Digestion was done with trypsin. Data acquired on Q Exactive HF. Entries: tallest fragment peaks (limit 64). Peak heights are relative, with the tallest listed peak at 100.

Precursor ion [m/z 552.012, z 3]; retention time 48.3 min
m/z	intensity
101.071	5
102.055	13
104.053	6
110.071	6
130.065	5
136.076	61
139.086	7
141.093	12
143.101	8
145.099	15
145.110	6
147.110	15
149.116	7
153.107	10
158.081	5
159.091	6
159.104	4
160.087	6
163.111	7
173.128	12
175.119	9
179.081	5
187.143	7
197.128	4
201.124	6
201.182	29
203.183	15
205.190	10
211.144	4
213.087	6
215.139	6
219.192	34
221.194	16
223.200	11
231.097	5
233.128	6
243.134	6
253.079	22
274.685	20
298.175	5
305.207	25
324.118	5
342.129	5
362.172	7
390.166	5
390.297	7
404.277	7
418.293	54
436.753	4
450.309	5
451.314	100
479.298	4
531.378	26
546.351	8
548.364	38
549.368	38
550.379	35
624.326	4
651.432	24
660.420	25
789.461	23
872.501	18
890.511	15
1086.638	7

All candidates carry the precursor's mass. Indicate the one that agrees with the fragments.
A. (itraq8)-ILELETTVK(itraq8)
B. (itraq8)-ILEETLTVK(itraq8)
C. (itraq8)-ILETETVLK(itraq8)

(itraq8)-ILEETLTVK(itraq8), listed as B.

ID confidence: firm
Ion assignments:
451.314  y1
550.379  y2
651.432  y3
418.293  b1
531.378  b2
660.420  b3
789.461  b4
890.511  b5
872.501  b5-H2O
1086.638  b7-H2O
390.297  a1
102.055  imm. E